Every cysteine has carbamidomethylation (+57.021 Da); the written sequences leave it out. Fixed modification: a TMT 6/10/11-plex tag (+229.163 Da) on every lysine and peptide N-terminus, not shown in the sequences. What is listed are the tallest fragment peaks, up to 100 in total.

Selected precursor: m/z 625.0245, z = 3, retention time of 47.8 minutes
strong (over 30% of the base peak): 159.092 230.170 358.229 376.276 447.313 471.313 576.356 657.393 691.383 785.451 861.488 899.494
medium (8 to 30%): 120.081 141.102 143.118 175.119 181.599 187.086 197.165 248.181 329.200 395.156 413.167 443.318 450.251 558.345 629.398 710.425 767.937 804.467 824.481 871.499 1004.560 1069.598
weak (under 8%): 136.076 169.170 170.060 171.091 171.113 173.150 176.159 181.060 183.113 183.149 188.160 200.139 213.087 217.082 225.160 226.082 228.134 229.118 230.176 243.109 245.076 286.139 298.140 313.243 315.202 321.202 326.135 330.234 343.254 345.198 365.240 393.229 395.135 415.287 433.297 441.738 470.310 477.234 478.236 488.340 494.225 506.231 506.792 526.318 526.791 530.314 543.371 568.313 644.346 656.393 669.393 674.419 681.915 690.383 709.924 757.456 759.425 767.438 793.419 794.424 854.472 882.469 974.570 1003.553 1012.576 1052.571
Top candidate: QIWQNLGLDEAK (99%)
Mods: only the fixed ones | Chemical formula: C79[13C]8H139N19[15N]2O24 | Calculated mass: 1872.0511 Da | Error: +0.3 ppm | Intensity explained: 66% | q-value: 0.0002 | Protein match: Alanine--tRNA ligase, cytoplasmic (Aars1, P50475) | Protein positions: 154-165 | Protein's organism: Rattus norvegicus | Neutral mass: 1872.052 Da
Ions assigned: y(1) = 376.276, y(2) = 447.313, y(3) = 576.356, y(4) = 691.383, y(5) = 804.467, y(6) = 861.488, y(7) = 974.570, b(1) = 358.229, b(2) = 471.313, b(3) = 657.393, b(4) = 785.451, b(5) = 899.494, b(6) = 1012.576, b(7) = 1069.598, y(3)-18 = 558.345, b(4)-18 = 767.438, b(5)-17 = 882.469, b(7)-17 = 1052.571, a(1) = 330.234, a(2) = 443.318, a(3) = 629.398, a(4) = 757.456, a(5) = 871.499, internal-LG-28 = 143.118, internal-LG = 171.113, internal-NL-28 = 200.139, internal-DE-28 = 217.082, internal-NL = 228.134, internal-LD = 229.118, internal-QN = 243.109, internal-DE = 245.076, internal-GLD = 286.139, immonium W = 159.092, cleaved tag = 230.170

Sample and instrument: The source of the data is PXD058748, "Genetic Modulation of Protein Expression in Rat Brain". Sample from Rattus norvegicus. Conditions of this sample: material: whole brain. enzyme=trypsin. The instrument was Orbitrap Fusion, and the fragmentation method was HCD.